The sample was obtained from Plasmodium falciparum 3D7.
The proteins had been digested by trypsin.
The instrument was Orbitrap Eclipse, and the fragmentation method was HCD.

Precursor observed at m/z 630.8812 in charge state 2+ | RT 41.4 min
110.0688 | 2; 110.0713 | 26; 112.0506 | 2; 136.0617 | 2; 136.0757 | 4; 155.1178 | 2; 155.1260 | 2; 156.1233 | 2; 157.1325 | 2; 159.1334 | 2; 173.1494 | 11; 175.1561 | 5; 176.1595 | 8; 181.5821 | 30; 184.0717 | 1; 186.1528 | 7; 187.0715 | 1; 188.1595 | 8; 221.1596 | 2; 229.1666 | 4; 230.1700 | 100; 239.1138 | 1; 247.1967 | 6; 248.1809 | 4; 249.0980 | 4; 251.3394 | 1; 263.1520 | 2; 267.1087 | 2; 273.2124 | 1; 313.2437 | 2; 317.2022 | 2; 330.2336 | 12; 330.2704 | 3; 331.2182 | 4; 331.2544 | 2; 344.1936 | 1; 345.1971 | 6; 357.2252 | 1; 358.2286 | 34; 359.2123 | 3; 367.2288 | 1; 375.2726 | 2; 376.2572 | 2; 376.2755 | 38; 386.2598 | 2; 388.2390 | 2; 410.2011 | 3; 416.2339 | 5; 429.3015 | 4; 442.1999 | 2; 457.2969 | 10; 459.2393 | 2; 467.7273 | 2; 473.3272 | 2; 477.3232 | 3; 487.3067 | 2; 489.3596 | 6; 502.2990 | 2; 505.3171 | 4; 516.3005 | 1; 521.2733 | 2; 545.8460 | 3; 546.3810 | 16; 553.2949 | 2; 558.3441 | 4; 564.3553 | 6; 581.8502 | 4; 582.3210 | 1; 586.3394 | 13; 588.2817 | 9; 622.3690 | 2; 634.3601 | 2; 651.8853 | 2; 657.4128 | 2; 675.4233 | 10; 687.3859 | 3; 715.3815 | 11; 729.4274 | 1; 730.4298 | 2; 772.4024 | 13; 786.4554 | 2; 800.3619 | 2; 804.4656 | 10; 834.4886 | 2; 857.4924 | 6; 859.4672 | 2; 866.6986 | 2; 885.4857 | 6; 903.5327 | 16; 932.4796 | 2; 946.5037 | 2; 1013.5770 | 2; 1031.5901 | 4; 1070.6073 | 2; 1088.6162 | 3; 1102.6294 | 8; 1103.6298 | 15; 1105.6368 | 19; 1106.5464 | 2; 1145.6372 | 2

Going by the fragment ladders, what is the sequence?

With a charge of 2+, the precursor at m/z 630.8812 amounts to 1259.748 Da as a neutral molecule.

y ions read from the C-terminal end; the starting point is water plus a proton (19.018):
y1 376.2755: +357.2577 = K(+229.16)
y2 489.3596: +113.0841 = L/I
y3 546.3810: +57.0214 = G
y4 675.4233: +129.0423 = E
y5 804.4656: +129.0423 = E
y6 903.5327: +99.0671 = V
From the final y ion to the whole peptide (MH+): 357.22 = Q with the terminal +229.16

The b series goes from the N-terminus, and its starting value is a proton (1.007):
b1 358.2286: +357.2213 = Q with the terminal +229.16
b2 457.2969: +99.0683 = V
b3 586.3394: +129.0425 = E
b4 715.3815: +129.0421 = E
b5 772.4024: +57.0209 = G
b6 885.4857: +113.0833 = L/I
From the last b ion to the whole peptide (MH+, less water): 357.26 = K(+229.16)

Matched peptide: (+229.16)-QVEEGIK(+229.16). Calculated mass: 1259.749 Da. The masses do not tell L from I, so that choice is not read from the ladders.

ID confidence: 99%
Assignments:
230.1700 intact tag
330.2336 a1
358.2286 b1
376.2755 y1
429.3015 a2
457.2969 b2
489.3596 y2
546.3810 y3
558.3441 a3
586.3394 b3
622.3690 precursor-NH3++
657.4128 y4-H2O
675.4233 y4
687.3859 a4
715.3815 b4
772.4024 b5
786.4554 y5-H2O
804.4656 y5
857.4924 a6
885.4857 b6
903.5327 y6